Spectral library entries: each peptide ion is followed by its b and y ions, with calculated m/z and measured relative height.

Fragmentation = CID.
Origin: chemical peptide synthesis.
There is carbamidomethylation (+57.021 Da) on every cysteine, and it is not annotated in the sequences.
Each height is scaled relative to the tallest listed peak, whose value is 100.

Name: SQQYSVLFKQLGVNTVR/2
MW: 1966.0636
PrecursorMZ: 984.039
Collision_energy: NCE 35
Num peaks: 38
274.187 1 y2
344.156 7 b3
375.235 4 y3
489.278 18 y4
507.220 9 b4
541.287 3 b9++
581.341 2 y10++
588.346 9 y5
594.252 3 b5
605.317 1 b10++
645.368 54 y6
687.417 3 y12++
690.370 1 b12++
693.320 7 b6
730.933 6 y13++
758.452 49 y7
806.404 14 b7
812.464 24 y14++
847.449 1 b15++
876.494 34 y15++
886.510 91 y8
940.523 7 y16++
953.473 20 b8
1014.605 75 y9
1081.568 3 b9
1161.674 100 y10
1209.626 18 b10
1274.758 84 y11
1322.710 20 b11
1373.826 20 y12
1379.732 4 b12
1460.858 35 y13
1478.800 7 b13
1592.843 3 b14
1623.922 10 y14
1693.891 1 b15
1751.980 3 y15
1792.959 7 b16

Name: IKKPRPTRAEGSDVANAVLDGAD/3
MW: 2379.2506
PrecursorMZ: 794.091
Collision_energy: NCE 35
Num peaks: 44
234.171 1 b4++
242.186 1 b2
262.103 1 y3
312.221 1 b5++
360.748 1 b6++
370.281 1 b3
377.130 2 y4
411.271 1 b7++
467.334 1 b4
489.322 2 b8++
490.214 11 y5
524.841 1 b9++
589.283 5 y6
589.362 5 b10++
623.435 1 b5
660.320 2 y7
661.389 8 b12++
718.902 15 b13++
720.488 4 b6
768.436 10 b14++
774.363 3 y8
780.368 1 y16++
803.955 5 b15++
821.536 1 b7
845.400 1 y9
860.976 11 b16++
879.419 1 y18++
896.495 28 b17++
944.468 3 y10
946.029 100 b18++
957.469 1 y19++
977.637 1 b8
1002.571 59 b19++
1005.996 12 y20++
1048.674 1 b9
1060.085 40 b20++
1070.043 8 y21++
1088.595 16 b21++
1124.114 2 b22++
1134.091 1 y22++
1146.527 1 y12
1203.549 1 y13
1436.797 1 b13
1606.902 1 b15

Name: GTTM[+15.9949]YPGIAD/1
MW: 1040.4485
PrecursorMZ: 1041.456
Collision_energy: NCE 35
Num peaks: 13
318.166 1 y3
375.187 1 y4
407.159 1 b4
472.240 66 y5
570.223 4 b5
635.304 19 y6
667.276 2 b6
724.297 3 b7
782.339 5 y7
837.381 100 b8
883.387 5 y8
908.418 71 b9
984.434 1 y9

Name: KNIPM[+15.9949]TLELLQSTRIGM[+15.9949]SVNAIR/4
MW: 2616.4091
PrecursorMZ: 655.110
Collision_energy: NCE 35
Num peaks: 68
227.145 2 b4++
237.145 1 y4++
243.145 2 b2
288.203 6 y2
330.195 1 y6++
351.186 2 b6++
356.229 11 b3
359.240 5 y3
378.213 2 y10+++
403.713 2 y7++
407.728 3 b7++
432.224 5 y8++
453.282 3 b4
472.250 7 b8++
473.283 100 y4
483.593 6 y13+++
488.766 10 y9++
521.287 12 y14+++
528.792 17 b9++
558.982 12 y15+++
566.816 10 y10++
572.352 13 y5
585.334 33 b10++
585.666 33 b15+++
600.317 8 b5
601.996 20 y16+++
604.673 11 b16+++
617.340 38 y11++
639.691 27 y17+++
649.363 2 b11++
659.383 5 y6
660.856 29 y12++
682.696 20 b18+++
692.879 26 b12++
701.365 13 b6
722.385 7 y19+++
724.886 88 y13++
743.403 12 b13++
753.733 11 b20+++
754.736 14 y20+++
777.412 25 b21+++
781.428 25 y14++
792.431 16 y21+++
806.419 7 y7
814.449 15 b7
815.106 18 b22+++
821.453 38 b14++
837.970 10 y15++
863.440 9 y8
877.995 27 b15++
902.491 14 y16++
906.506 12 b16++
943.492 8 b8
976.524 4 y9
980.024 4 b17++
1009.557 1 y18++
1023.540 16 b18++
1056.576 8 b9
1073.074 2 b19++
1131.601 1 y20++
1132.625 2 y10
1165.614 1 b21++
1169.660 3 b10
1188.143 1 y21++
1245.164 1 y22++
1297.718 1 b11
1320.705 1 y12
1384.750 1 b12

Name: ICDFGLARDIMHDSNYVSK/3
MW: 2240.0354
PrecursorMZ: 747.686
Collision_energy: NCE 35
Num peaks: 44
234.145 3 y2
274.122 6 b2
333.213 1 y3
349.179 1 y6++
389.149 11 b3
467.234 1 b8++
475.222 23 y8++
496.277 2 y4
524.748 5 b9++
536.217 2 b4
540.743 6 y9++
581.290 2 b10++
593.239 3 b5
597.285 24 y10++
610.320 6 y5
646.810 6 b11++
697.352 16 y6
706.323 5 b6
715.339 28 b12++
732.849 10 y12++
768.367 13 y13++
772.853 11 b13++
777.360 5 b7
812.378 25 y7
816.369 6 b14++
824.909 3 y14++
853.420 31 y15++
873.390 20 b15++
926.954 52 y16++
933.461 4 b8
949.437 18 y8
954.922 10 b16++
984.468 100 y17++
1004.456 26 b17++
1047.972 7 b18++
1048.488 29 b9
1080.478 7 y9
1161.572 7 b10
1193.562 2 y10
1292.613 11 b11
1308.589 1 y11
1429.672 1 b12
1544.698 1 b13
1745.773 1 b15

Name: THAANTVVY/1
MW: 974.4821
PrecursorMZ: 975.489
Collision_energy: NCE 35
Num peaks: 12
310.151 2 b3
380.218 1 y3
381.188 3 b4
481.266 1 y4
495.231 6 b5
595.309 1 y5
596.279 8 b6
666.346 1 y6
695.347 58 b7
737.383 1 y7
794.416 100 b8
874.442 1 y8

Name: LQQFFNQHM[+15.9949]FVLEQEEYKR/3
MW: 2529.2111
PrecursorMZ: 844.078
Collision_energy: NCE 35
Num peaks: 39
242.150 10 b2
298.164 2 y4++
303.214 3 y2
370.208 16 b3
426.714 4 y6++
466.277 10 y3
491.235 5 y7++
517.277 12 b4
522.257 2 b8++
595.320 16 y4
597.312 9 y9++
664.345 6 b5
670.846 12 y10++
718.843 6 b11++
724.362 11 y5
744.364 19 y11++
775.385 9 b12++
778.388 7 b6
812.893 100 y12++
839.906 1 b13++
852.421 10 y6
876.922 5 y13++
906.447 4 b7
933.944 66 y14++
968.457 6 b15++
981.464 22 y7
1032.978 2 b16++
1043.506 4 b8
1094.548 20 y8
1114.510 39 b17++
1190.541 3 b9
1193.616 7 y9
1337.609 1 b10
1340.684 3 y10
1436.678 3 b11
1487.720 1 y11
1549.762 1 b12
1624.779 1 y12
1678.805 1 b13

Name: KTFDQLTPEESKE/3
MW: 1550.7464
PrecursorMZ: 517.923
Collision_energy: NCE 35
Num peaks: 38
148.060 1 y1
182.097 1 y3++
189.113 1 b3++
230.150 1 b2
246.619 1 y4++
246.626 1 b4++
276.155 1 y2
310.656 1 b5++
311.140 1 y5++
359.666 100 y6++
363.187 2 y3
367.198 4 b6++
377.218 1 b3
410.190 11 y7++
417.721 42 b7++
466.248 2 b8++
466.732 2 y8++
492.230 5 y4
492.245 5 b4
530.761 1 y9++
530.769 1 b9++
588.275 1 y10++
595.290 2 b10++
620.304 4 b5
621.273 4 y5
638.806 2 b11++
661.809 1 y11++
702.854 17 b12++
712.333 1 y12++
718.325 48 y6
733.388 10 b6
819.373 3 y7
834.436 29 b7
932.457 1 y8
1060.516 1 y9
1060.531 1 b9
1189.573 1 b10
1276.606 1 b11

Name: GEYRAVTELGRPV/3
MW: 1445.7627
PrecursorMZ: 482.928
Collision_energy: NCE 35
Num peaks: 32
186.124 1 y3++
187.071 3 b2
215.139 7 y2
271.176 10 y5++
289.140 1 b5++
335.698 4 y6++
338.674 14 b6++
350.135 1 b3
371.240 4 y3
386.222 15 y7++
389.198 14 b7++
428.262 100 y4
435.756 4 y8++
453.719 33 b8++
471.274 10 y9++
506.236 3 b4
510.261 66 b9++
538.772 4 b10++
541.346 28 y5
549.325 2 y10++
577.273 1 b5
616.823 12 b11++
630.857 11 y11++
665.349 2 b12++
670.388 10 y6
676.341 15 b6
695.378 9 y12++
771.436 10 y7
777.389 7 b7
870.504 1 y8
906.432 11 b8
1019.516 1 b9

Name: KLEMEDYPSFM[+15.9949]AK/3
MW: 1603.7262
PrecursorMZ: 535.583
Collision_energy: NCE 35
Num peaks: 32
183.096 2 y3++
186.118 1 b3++
218.150 1 y2
242.186 3 b2
256.630 1 y4++
300.147 1 y5++
348.673 100 y6++
365.185 3 y3
371.229 5 b3
373.673 3 b6++
430.205 11 y7++
455.205 36 b7++
487.718 6 y8++
502.269 5 b4
503.731 29 b8++
512.254 9 y4
547.247 4 b9++
552.239 1 y9++
599.286 19 y5
617.760 2 y10++
631.312 6 b5
682.281 2 y11++
694.299 2 b11++
696.339 74 y6
729.818 6 b12++
738.823 2 y12++
746.339 79 b6
859.402 3 y7
909.402 68 b7
974.429 1 y8
1093.487 1 b9
1103.471 1 y9

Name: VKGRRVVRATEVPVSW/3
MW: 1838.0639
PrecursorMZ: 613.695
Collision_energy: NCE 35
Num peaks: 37
205.097 8 y1
221.150 1 b4++
228.171 1 b2
285.192 1 b3
292.129 20 y2
299.201 1 b5++
391.198 1 y3
398.269 1 b7++
441.293 1 b4
476.320 2 b8++
488.250 7 y4
511.838 1 b9++
522.777 1 y9++
562.362 1 b10++
587.319 6 y5
597.394 1 b5
621.846 1 y11++
626.883 7 b11++
676.418 20 b12++
696.463 1 b6
699.896 1 y12++
724.944 4 b13++
774.478 100 b14++
777.947 1 y13++
795.531 3 b7
806.458 2 y14++
817.409 1 y7
817.994 14 b15++
870.505 1 y15++
888.446 1 y8
951.632 1 b8
1022.669 1 b9
1044.547 1 y9
1143.616 1 y10
1242.684 1 y11
1252.760 1 b11
1351.828 1 b12